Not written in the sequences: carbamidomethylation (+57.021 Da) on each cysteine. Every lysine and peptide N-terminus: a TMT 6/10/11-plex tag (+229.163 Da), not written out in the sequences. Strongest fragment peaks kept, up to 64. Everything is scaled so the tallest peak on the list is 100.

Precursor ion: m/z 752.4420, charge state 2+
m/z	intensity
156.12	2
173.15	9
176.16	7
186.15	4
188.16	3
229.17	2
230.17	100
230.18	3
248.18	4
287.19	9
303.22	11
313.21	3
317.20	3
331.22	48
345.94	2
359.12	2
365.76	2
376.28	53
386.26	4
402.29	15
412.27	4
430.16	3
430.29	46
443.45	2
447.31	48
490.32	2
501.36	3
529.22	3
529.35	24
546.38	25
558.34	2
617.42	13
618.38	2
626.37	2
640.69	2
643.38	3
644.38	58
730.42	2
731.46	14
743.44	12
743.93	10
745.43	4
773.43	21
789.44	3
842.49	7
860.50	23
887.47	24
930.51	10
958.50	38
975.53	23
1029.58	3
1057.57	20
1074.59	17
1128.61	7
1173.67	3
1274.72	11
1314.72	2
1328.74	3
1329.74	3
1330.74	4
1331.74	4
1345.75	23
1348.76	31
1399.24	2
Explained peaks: {"376.28": "y(1) +K", "447.31": "y(2) +A", "546.38": "y(3) +V", "617.42": "y(4) +A", "731.46": "y(5) +N", "860.50": "y(6) +E", "975.53": "y(7) +D", "1074.59": "y(8) +V", "1173.67": "y(9) +V", "331.22": "b(1) +T", "430.29": "b(2) +V", "529.35": "b(3) +V", "644.38": "b(4) +D", "773.43": "b(5) +E", "887.47": "b(6) +N", "958.50": "b(7) +A", "1057.57": "b(8) +V", "1128.61": "b(9) +A", "842.49": "y(6)-H2O", "412.27": "b(2)-H2O", "626.37": "b(4)-H2O", "303.22": "a(1)", "402.29": "a(2)", "501.36": "a(3)", "745.43": "a(5)", "930.51": "a(7)", "1029.58": "a(8)", "743.44": "parent-H2O++", "743.93": "parent-NH3++", "359.12": "internal DEN", "430.16": "internal DENA", "230.17": "tag ion"}
Leading candidate: TVVDENAVAK
Estimated confidence: firm
PTMs: only the fixed ones | Chemical formula: C60[13C]8H116N14[15N]2O21 | Precursor mass error: -1.0 ppm | Explained intensity: 81% | Backbone bonds with an ion: 9 of 9 | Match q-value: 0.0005

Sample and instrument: The sample was taken from Homo sapiens. Protein cleavage by trypsin. Peptides were fragmented with HCD and the spectra were recorded on Q Exactive.